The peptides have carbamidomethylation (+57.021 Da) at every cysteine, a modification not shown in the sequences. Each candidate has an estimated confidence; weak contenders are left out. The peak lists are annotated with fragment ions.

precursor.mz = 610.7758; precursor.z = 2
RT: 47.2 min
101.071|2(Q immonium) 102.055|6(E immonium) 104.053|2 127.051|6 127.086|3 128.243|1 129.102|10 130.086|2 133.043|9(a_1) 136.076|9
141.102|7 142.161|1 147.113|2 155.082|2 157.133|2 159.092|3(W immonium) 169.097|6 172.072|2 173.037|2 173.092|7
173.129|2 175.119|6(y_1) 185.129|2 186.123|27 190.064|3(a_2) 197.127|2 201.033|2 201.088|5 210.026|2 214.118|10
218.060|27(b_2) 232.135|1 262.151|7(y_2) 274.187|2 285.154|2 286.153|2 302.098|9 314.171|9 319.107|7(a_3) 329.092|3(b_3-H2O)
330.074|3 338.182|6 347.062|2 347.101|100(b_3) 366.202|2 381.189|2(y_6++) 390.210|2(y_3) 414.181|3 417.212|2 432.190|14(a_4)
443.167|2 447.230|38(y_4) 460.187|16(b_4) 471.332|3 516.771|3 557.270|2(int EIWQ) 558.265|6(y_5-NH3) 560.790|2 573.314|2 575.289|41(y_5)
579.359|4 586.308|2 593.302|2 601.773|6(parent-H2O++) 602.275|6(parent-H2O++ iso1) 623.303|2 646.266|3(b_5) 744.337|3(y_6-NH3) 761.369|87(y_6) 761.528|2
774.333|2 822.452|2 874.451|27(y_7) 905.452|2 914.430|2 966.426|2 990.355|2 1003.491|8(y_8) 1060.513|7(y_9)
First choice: CGEIWQGQSR (confidence 99%)
Modifications: only the fixed ones
Formula: C50H77N17O17S
Monoisotopic mass: 1219.5404 Da
Bond coverage: 9 of 9
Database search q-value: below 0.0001
Order not shown by the fragments: none

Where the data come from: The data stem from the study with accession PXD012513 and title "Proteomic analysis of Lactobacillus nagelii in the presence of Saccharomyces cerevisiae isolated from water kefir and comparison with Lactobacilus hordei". Recorded for this sample: organism: Liquorilactobacillus hordei; strain: TMW 1.1822; material: whole culture cells; treatment: none (single culture); time: 10 hour; medium: water kefir medium. Digest: trypsin. The mass spectrometer used was Q Exactive HF, with HCD as the fragmentation method.